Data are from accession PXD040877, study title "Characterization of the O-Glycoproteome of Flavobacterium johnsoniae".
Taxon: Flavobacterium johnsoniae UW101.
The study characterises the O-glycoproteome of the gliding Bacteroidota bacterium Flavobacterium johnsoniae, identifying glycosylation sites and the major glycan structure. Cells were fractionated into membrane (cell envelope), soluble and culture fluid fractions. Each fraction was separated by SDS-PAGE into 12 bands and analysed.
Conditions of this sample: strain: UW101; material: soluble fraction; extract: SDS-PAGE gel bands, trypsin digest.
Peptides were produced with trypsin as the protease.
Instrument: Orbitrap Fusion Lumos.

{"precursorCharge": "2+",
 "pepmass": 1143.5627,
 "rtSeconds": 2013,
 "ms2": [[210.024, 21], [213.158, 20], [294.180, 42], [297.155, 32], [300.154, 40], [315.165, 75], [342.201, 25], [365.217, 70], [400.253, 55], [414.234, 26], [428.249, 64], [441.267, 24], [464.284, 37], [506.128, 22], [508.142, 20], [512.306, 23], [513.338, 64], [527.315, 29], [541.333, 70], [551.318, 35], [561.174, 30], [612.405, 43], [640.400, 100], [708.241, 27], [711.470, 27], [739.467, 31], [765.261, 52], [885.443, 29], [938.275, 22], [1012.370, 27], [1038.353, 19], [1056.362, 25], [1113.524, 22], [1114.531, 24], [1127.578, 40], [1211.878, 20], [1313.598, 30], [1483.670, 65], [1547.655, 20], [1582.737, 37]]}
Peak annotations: 294.180 -> y2 +FK, 365.217 -> y3 +A, 464.284 -> y4 +V, 551.318 -> y5 +S, 885.443 -> y8 +GNY, 1113.524 -> y10 +NN, 1313.598 -> y12 +AE, 315.165 -> b3 +KAD, 428.249 -> b4 +I, 541.333 -> b5 +L, 640.400 -> b6 +V, 739.467 -> b7 +V, 1483.670 -> y14-64, 1582.737 -> y15-64, 297.155 -> b3-18, 400.253 -> a4, 513.338 -> a5, 612.405 -> a6, 711.470 -> a7, 213.158 -> internal LV, 300.154 -> internal ADI, 342.201 -> internal DIL, 441.267 -> internal DILV, 1114.531 -> y10 isotope
Best candidate: KADILVVSM(ox)AENNGNYSVAFK
Confidence in the match: 99%
Next best: none found
Mods: oxidation on M9
Monoisotopic mass: 2285.1362 Da
Error: -11.1 ppm
Intensity explained: 71%
Protein: NADPH-dependent FMN reductase (Fjoh_2470, A5FH23)
Protein positions: 68-88
Observed mass: 2285.111 Da